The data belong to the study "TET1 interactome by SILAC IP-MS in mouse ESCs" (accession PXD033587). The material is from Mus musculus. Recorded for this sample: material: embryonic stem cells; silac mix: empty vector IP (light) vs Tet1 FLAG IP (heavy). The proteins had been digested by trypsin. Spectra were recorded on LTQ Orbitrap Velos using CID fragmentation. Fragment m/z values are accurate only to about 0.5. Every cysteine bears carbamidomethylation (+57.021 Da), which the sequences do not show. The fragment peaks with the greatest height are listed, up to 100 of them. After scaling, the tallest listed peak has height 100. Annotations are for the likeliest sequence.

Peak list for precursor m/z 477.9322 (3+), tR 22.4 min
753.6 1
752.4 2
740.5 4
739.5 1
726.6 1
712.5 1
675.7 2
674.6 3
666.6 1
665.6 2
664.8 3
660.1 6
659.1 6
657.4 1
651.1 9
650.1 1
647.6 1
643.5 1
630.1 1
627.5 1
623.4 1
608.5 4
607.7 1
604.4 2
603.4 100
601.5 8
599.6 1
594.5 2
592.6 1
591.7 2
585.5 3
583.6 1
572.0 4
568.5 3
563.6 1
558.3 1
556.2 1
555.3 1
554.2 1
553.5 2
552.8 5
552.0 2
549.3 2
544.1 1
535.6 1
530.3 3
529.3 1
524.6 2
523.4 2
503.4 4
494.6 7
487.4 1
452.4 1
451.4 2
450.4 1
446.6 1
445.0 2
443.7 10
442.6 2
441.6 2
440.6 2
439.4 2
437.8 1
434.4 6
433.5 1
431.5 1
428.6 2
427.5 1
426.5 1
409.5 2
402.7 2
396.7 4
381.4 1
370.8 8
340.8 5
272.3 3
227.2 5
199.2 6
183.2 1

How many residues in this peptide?
12 residues long.

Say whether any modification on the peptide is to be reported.
Yes. Modification list: a heavy SILAC label on R12.

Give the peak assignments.
199.2 a2; 227.2 b2; 272.3 y2; 370.8 y6++; 443.7 b8-NH3++; 503.4 y8++; 530.3 y4; 552.8 y9++; 603.4 y10++; 651.1 y11-H2O++; 660.1 y11++; 740.5 y6

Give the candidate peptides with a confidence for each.
LLTVQHPLEESR(+10.01) (confident, 99%)

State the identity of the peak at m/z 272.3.
That's y2 at m/z 272.3, in other words the last 2 residues (SR), charge 1+.

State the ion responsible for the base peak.
The ion y10++ accounts for m/z 603.4: the last 10 residues (TVQHPLEESR), charge 2+.

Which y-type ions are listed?
y2, y4, y6, y8, y9, y10 and y11.